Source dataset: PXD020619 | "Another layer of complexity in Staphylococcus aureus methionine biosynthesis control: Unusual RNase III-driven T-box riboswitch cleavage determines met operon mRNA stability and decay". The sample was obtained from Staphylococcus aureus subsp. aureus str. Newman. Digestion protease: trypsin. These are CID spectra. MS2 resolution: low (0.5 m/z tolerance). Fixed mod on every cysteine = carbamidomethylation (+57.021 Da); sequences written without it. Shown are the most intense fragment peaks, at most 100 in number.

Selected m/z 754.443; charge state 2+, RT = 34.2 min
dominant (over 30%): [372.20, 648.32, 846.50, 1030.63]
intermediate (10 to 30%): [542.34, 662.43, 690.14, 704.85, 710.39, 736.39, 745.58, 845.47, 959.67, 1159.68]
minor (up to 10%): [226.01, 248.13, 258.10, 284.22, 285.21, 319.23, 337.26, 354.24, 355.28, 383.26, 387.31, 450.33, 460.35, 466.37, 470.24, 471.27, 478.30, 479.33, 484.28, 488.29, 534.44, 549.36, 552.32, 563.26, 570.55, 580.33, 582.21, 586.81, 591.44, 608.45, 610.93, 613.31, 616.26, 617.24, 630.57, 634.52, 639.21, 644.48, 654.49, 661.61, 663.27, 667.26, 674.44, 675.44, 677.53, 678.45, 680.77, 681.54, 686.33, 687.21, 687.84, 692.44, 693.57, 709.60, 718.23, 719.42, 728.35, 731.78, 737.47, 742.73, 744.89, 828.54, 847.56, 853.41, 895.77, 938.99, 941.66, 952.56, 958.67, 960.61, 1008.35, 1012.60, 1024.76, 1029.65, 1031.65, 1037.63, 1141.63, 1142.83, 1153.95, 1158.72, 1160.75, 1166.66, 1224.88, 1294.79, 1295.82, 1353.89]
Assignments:
m/z 284.22: y2+ +EK(+8.01)
m/z 355.28: y3+ +A
m/z 484.28: y4+ +E
m/z 613.31: y5+ +E
m/z 846.50: y7+ +PK(+8.01)
m/z 959.67: y8+ +L
m/z 1030.63: y9+ +A
m/z 1159.68: y10+ +E
m/z 580.33: y10++
m/z 1295.82: y11+ +K(+8.01)
m/z 648.32: y11++
m/z 704.85: y12++ +I
m/z 478.30: b4+
m/z 549.36: b5+ +A
m/z 662.43: b6+ +L
m/z 895.77: b8+ +PK(+8.01)
m/z 1024.76: b9+ +E
m/z 1224.88: b11+ +EA
m/z 1353.89: b12+ +E
m/z 337.26: y3-H2O+
m/z 828.54: y7-H2O+
m/z 941.66: y8-H2O+
m/z 1012.60: y9-H2O+
m/z 1141.63: y10-H2O+
m/z 460.35: b4-H2O+
m/z 644.48: b6-H2O+
m/z 450.33: a4+
m/z 634.52: a6+
m/z 745.58: precursor-H2O++
m/z 479.33: b4+ iso1
m/z 663.27: b6+ iso1
m/z 847.56: y7+ iso1
m/z 960.61: y8+ iso1
m/z 1031.65: y9+ iso1
m/z 1142.83: y10-H2O+ iso1
m/z 1160.75: y10+ iso1
Likeliest peptide: VIK(+8.01)EALPK(+8.01)EEAEK(+8.01), 99%
Molecular formula: C48[13C]18H114N10[15N]6O22 | Theoretical neutral mass: 1506.8720 Da | Share of listed intensity explained: 53% | From protein: Large ribosomal subunit protein bL12 (rplL, A6QEJ2) | Residues: 95-107 | Taxon: Staphylococcus aureus | Neutral mass: 1506.871 Da